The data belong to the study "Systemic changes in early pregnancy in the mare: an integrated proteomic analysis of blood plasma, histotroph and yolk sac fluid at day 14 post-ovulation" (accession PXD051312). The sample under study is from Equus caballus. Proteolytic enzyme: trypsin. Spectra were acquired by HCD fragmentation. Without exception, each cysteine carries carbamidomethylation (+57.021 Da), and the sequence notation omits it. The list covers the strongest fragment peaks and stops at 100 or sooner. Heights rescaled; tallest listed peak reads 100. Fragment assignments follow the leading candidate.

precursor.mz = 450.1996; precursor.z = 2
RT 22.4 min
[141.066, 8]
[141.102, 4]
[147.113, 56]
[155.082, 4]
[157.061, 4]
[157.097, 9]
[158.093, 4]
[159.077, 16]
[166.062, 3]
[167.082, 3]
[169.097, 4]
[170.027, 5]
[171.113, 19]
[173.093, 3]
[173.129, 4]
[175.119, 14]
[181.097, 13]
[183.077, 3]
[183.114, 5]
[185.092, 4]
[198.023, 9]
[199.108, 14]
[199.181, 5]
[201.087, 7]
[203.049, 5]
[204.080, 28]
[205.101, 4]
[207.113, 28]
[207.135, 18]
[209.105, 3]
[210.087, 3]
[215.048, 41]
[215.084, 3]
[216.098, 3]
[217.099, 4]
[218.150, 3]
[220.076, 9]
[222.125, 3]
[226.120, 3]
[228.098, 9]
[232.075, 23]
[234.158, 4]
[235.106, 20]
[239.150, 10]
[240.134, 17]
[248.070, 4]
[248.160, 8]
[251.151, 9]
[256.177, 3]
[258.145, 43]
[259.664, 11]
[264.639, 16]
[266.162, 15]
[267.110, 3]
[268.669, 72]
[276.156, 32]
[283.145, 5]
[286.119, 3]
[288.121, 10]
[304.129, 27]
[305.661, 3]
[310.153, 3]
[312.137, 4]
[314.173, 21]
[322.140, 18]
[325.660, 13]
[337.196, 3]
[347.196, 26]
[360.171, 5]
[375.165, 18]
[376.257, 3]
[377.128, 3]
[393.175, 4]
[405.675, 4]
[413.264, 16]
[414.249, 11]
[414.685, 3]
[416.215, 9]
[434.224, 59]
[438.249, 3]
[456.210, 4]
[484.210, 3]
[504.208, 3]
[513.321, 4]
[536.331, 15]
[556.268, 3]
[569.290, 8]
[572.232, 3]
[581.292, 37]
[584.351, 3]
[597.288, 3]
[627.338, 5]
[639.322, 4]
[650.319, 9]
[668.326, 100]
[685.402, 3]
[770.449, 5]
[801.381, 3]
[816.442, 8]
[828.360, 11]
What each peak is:
mz,ion
147.11,y1
276.16,y2
347.20,y3
434.22,y4
581.29,y5
668.33,y6
828.36,y7
414.69,y7^2
232.08,b2
258.15,y2-18
416.22,y4-18
209.11,y4-17^2
650.32,y6-18
325.66,y6-18^2
405.68,y7-18^2
204.08,a2
288.12,internal SAE
304.13,internal SFS-18
322.14,internal SFS
393.18,internal SFSA
Top hit: ACSFSAEK
Conf.: very high, 99%
PTMs: only the fixed ones
Mass error: -0.9 ppm
Share of listed intensity explained: 43%
Protein: Cathepsin F (CTSF, A0A9L0THH0)
Location: 339-346
Organism: Equus caballus
Cleavage: one end was not made by the enzyme
Residues whose order the peaks leave open: none